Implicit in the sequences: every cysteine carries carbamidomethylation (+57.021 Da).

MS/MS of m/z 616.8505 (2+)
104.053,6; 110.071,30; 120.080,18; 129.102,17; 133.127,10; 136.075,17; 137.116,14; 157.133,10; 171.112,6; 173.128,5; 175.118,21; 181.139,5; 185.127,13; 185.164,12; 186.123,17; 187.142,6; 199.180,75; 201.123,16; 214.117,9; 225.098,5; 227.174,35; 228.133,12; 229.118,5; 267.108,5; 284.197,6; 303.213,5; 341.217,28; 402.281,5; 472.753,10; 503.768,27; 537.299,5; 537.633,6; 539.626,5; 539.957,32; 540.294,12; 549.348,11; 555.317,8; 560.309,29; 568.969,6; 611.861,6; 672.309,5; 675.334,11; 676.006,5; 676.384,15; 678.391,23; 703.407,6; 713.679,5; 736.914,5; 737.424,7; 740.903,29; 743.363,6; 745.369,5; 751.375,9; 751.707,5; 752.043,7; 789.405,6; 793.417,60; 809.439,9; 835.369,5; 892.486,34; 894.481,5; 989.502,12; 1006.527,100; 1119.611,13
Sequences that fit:
#1 ILNVDEFVKR, 0.99
Protein match: Integrator complex subunit 7 (INTS7, Q9NVH2)
Residues: 97-106
Protein's organism: Homo sapiens
Peak annotations:
104.053,6 = ?; 110.071,30 = ?; 120.080,18 = imm. F; 129.102,17 = ?; 133.127,10 = ?; 136.075,17 = ?; 137.116,14 = ?; 157.133,10 = ?; 171.112,6 = ?; 173.128,5 = ?; 175.118,21 = y1; 181.139,5 = ?; 185.127,13 = ?; 185.164,12 = ?; 186.123,17 = int NV-CO; 187.142,6 = ?; 199.180,75 = a2; 201.123,16 = ?; 214.117,9 = int NV; 225.098,5 = ?; 227.174,35 = b2; 228.133,12 = int LN; 229.118,5 = ?; 267.108,5 = ?; 284.197,6 = ?; 303.213,5 = y2; 341.217,28 = b3; 402.281,5 = y3; 472.753,10 = ?; 503.768,27 = y8 2+; 537.299,5 = b5-H2O; 537.633,6 = ?; 539.626,5 = ?; 539.957,32 = ?; 540.294,12 = ?; 549.348,11 = y4; 555.317,8 = b5; 560.309,29 = y9 2+; 568.969,6 = ?; 611.861,6 = ?; 672.309,5 = ?; 675.334,11 = ?; 676.006,5 = ?; 676.384,15 = ?; 678.391,23 = y5; 703.407,6 = ?; 713.679,5 = ?; 736.914,5 = ?; 737.424,7 = ?; 740.903,29 = ?; 743.363,6 = ?; 745.369,5 = ?; 751.375,9 = ?; 751.707,5 = ?; 752.043,7 = ?; 789.405,6 = ?; 793.417,60 = y6; 809.439,9 = ?; 835.369,5 = ?; 892.486,34 = y7; 894.481,5 = ?; 989.502,12 = y8-NH3; 1006.527,100 = y8; 1119.611,13 = y9

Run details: Source organism: Homo sapiens. Conditions of this sample: extract: whole proteome; method: triplex SILAC (light/medium/heavy), basic reversed-phase fractionation, Q Exactive; silac mix: light lenalidomide 1 uM, medium lenalidomide 10 uM, heavy DMSO; fraction: 18. Proteolysis: trypsin. Fragment ions were generated by HCD.